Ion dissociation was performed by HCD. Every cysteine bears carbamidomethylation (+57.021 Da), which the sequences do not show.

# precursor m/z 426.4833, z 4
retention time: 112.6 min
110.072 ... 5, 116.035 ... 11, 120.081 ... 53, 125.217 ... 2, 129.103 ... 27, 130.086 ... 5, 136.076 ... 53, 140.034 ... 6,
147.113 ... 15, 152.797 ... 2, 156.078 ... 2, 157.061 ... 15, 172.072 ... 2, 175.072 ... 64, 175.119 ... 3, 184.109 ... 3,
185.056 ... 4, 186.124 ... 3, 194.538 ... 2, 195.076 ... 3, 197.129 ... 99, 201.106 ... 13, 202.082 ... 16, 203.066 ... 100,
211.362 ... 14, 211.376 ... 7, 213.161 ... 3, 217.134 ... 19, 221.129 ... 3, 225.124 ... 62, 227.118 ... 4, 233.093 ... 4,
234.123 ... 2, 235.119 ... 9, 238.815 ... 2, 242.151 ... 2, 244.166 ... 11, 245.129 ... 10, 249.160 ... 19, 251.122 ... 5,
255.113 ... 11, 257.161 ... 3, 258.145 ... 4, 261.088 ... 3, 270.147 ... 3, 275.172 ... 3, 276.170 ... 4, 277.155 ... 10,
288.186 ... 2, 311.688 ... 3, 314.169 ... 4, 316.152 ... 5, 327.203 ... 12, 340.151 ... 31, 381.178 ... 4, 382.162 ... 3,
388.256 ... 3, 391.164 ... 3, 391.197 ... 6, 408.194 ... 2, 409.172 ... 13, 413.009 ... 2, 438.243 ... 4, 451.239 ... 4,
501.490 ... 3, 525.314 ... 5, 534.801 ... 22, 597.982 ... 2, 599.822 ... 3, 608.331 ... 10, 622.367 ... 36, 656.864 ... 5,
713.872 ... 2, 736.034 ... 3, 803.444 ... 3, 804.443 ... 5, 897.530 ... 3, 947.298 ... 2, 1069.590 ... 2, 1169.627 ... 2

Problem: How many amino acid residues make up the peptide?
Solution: 14 residues long.

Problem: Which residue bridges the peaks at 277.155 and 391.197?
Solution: The difference is 114.042, which corresponds to asparagine (N), residue mass 114.043.

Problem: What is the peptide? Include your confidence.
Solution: LYNPFGNFKPHLQK [secure]

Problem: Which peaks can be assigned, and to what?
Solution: 120.081 = imm. F | 136.076 = imm. Y | 622.367 = y5 | 129.103 = y1-H2O | 534.801 = y9++ | 249.160 = a2 | 147.113 = y1 | 277.155 = b2 | 608.331 = y10++ | 391.197 = b3 | 110.072 = imm. H | 656.864 = y11++ | 525.314 = y4 | 130.086 = y1-NH3 | 438.243 = y11+++ | 258.145 = y2-NH3 | 275.172 = y2 | 311.688 = y5++ | 388.256 = y3 | 599.822 = y10-NH3++ | 897.530 = y7 | 257.161 = y2-H2O

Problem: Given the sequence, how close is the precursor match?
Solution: By calculation the m/z is 426.4821, which means an error of +2.9 ppm.

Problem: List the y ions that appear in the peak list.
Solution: y1, y2, y3, y4, y5, y7, y9, y10 and y11.

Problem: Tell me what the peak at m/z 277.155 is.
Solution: That's b2 at m/z 277.155, in other words the first 2 residues (LY), charge 1+.

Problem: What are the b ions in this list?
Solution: b2 and b3.